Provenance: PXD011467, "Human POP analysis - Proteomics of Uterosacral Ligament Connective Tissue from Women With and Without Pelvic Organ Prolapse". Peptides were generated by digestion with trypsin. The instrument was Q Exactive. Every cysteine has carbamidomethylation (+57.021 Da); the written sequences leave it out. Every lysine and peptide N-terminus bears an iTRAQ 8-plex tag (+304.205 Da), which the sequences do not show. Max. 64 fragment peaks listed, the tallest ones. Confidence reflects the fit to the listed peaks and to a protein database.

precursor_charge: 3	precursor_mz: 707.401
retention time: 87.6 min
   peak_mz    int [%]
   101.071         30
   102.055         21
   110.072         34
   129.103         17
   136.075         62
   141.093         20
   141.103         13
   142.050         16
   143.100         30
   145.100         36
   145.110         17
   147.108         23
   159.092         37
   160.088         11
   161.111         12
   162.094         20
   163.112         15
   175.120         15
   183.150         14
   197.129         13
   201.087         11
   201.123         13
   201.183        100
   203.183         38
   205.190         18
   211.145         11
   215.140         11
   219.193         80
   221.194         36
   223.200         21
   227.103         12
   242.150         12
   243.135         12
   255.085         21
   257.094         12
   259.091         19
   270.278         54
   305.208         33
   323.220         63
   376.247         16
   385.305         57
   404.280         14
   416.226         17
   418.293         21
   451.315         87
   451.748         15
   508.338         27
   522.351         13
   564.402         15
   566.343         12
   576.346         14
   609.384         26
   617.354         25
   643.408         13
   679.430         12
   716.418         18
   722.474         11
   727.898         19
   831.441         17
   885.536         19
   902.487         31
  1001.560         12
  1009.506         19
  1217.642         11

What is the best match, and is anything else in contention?
1. NSPVEAVFSYLTGK, probability 99%

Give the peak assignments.
Imm-E	102.055
Imm-Y	136.075
y1+	451.315
y2+	508.338
y3+	609.384
y4+	722.474
b5+	831.441
y5+	885.536
b6+	902.487
b7+	1001.560
b9-H2O+	1217.642